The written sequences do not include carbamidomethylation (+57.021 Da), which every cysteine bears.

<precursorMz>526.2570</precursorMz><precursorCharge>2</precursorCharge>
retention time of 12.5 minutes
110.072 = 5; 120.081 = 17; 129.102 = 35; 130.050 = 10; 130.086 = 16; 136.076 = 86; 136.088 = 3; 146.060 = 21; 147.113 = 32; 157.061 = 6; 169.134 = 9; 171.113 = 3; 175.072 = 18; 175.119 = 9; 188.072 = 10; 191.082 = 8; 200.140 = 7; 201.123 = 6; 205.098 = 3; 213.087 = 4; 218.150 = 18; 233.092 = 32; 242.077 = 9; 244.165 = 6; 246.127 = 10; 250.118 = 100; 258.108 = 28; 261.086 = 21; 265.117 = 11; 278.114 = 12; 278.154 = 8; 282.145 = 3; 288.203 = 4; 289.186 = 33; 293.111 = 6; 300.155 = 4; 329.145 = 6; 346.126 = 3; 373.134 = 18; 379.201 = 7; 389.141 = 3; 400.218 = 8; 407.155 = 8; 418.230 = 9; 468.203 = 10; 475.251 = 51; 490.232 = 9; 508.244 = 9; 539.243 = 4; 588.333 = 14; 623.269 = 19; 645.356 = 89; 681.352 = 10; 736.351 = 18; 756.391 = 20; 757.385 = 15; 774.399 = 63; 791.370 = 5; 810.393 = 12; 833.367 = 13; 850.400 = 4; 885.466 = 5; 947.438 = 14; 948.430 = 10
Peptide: NYEGIGEAAK (confidence 0.99)
Precursor mass error: +1.2 ppm | Bonds covered: 8 of 9 | From protein: Transmembrane emp24 domain-containing protein bai (LOC409026, A0A7M7R370) | Protein's organism: Apis mellifera | Order not shown by the fragments: N1-Y2
Fragment assignments: 250.118 -> a2, 645.356 -> y7, 136.076 -> imm Y, 774.399 -> y8, 475.251 -> y5, 129.102 -> y1-H2O, 289.186 -> y3, 147.113 -> y1, 258.108 -> int(GEA), 261.086 -> b2-NH3, 756.391 -> y8-H2O, 218.150 -> y2, 130.086 -> y1-NH3, 588.333 -> y6, 278.114 -> b2, 265.117 -> int(YE-CO), 418.230 -> y4, 400.218 -> y4-H2O, 407.155 -> b3, 200.140 -> y2-H2O, 329.145 -> int(GEAA), 293.111 -> int(YE), 201.123 -> y2-NH3, 300.155 -> int(EGI), 282.145 -> int(EGI-H2O), 171.113 -> int(GI), 389.141 -> b3-H2O
Probable second peptide in the scan: DSNLDETMK, 2+, precursor 526.73. Ions: 278.154 -> y2, 379.201 -> y3, 508.244 -> y4, 623.269 -> y5, 736.351 -> y6, 850.400 -> y7

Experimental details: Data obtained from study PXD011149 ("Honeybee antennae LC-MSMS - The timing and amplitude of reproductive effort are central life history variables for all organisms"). The analysed material came from Apis mellifera. Proteins were cut into peptides with trypsin. MS used: Q Exactive.